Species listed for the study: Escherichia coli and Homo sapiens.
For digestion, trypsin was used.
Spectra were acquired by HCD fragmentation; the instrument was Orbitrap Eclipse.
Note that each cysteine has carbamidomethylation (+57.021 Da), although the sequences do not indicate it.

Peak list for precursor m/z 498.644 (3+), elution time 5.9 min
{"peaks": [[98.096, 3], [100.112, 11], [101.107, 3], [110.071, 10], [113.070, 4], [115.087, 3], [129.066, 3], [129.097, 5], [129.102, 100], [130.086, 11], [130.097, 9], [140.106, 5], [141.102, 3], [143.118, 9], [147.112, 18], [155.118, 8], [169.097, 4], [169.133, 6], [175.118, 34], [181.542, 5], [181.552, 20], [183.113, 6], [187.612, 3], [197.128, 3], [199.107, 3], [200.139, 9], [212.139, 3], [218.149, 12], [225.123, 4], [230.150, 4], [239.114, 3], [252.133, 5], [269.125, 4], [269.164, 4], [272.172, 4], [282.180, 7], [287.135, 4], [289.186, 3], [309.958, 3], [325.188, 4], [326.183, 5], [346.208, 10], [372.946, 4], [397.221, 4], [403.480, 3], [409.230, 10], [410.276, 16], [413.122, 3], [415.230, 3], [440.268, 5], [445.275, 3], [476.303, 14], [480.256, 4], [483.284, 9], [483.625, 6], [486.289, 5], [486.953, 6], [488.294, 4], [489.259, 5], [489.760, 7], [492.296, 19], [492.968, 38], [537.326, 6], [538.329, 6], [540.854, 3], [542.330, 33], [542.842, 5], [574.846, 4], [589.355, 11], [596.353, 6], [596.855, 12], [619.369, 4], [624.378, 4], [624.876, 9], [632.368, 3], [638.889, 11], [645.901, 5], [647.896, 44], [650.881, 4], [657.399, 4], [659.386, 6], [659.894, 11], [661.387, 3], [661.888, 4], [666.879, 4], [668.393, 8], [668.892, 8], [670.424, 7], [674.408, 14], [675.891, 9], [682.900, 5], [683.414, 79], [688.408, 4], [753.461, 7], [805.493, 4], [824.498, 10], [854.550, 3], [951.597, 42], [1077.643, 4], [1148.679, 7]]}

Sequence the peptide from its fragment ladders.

With a charge of 3+, the precursor at m/z 498.644 amounts to 1492.910 Da as a neutral molecule.

y ladder as read from the C-terminus, with water plus a proton (19.018) as the base:
y1 147.112: +128.094 = K
y2 218.149: +71.037 = A
y3 289.186: +71.037 = A
y4 346.208: +57.022 = G
y5 445.275: +99.067 = V
y6 542.330: +97.055 = P
y7 670.424: +128.094 = K
y ion 854.550: +184.126 = possibly A + L/I (order not shown)
y ion 951.597: +97.047 = P
What remains between the final y ion and the whole peptide (MH+)? 542.32 = a gap, left open

b-ion series, N-terminus onward, starting at 1.007 (a proton):
b2 200.139: +199.132 = possibly A + K (order not shown)
b ion 415.230: +215.091 = possibly N + T, or Q + S (order not shown)
b ion 824.498: +409.268 = a gap, left open

From b 415.230, y 951.597 and the neutral mass: 128.10 = K

Sequence with mass gaps: <199.132><215.091>KP<184.126>KPVGAAK.

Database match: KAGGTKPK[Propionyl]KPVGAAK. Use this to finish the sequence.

KA accounts for the 199.132 gap (calc. 199.132).
GGT accounts for the 215.091 gap (calc. 215.091).
K[Propionyl] accounts for the 184.126 gap (calc. 184.121).
Whole peptide: calculated 1492.909 Da, measured 1492.910.

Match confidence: 0.90
Peak annotations: 147.112 y1 +K | 218.149 y2 +A | 289.186 y3 +A | 346.208 y4 +G | 445.275 y5 +V | 542.330 y6 +P | 670.424 y7 +K | 854.550 y8 +K[Propionyl] | 951.597 y9 +P | 476.303 y9^2 | 647.896 y13^2 | 683.414 y14^2 +A | 200.139 b2 +KA | 415.230 b5 +GGT | 824.498 b8 +KPK[Propionyl] | 638.889 b13^2 | 674.408 b14^2 +A | 129.102 y1-18 | 130.086 y1-17 | 183.113 b2-17 | 397.221 b5-18 | 101.107 a1 | 492.968 p-17^3 | 287.135 AGGT internal | 325.188 PVGA internal | 410.276 KPK[Propionyl] internal